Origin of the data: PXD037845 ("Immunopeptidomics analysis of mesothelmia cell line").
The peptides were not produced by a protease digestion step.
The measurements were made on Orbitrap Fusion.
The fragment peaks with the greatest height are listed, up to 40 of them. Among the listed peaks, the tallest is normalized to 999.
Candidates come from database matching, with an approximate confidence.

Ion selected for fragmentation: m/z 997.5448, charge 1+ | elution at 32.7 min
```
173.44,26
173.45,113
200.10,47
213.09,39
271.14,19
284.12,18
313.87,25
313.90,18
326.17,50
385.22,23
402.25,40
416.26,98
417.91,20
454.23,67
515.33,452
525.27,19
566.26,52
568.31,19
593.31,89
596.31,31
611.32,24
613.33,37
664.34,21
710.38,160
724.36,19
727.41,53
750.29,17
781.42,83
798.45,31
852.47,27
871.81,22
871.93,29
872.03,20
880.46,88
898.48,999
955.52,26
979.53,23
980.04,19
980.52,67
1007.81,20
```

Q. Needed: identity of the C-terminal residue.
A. Valine, symbol V.

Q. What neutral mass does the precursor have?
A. Result 996.538 Da; calc: (m/z − 1.00728) × 1.

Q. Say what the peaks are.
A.
y3 402.25
y4 515.33
y6 727.41
y7 798.45
b2 200.10
b3 271.14
b6 596.31
b7 724.36
b8 880.46
y5-NH3 613.33
y6-NH3 710.38
y7-NH3 781.42
a6 568.31
a8 852.47
precursor-H2O 979.53
precursor-NH3 980.52
internal-APD 284.12
internal-PDL 326.17
internal-PDLQ 454.23

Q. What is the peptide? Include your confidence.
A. AQAPDLQRV (0.99)

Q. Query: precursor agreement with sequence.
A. That is an error of +2.3 ppm, since the calculated m/z is 997.5425.

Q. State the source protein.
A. 28S rRNA (cytosine(4447)-C(5))-methyltransferase (NOP2, P46087), residues 231 to 239.

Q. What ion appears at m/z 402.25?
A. The signal at m/z 402.25 corresponds to y3, namely the last 3 residues (QRV), charge 1+.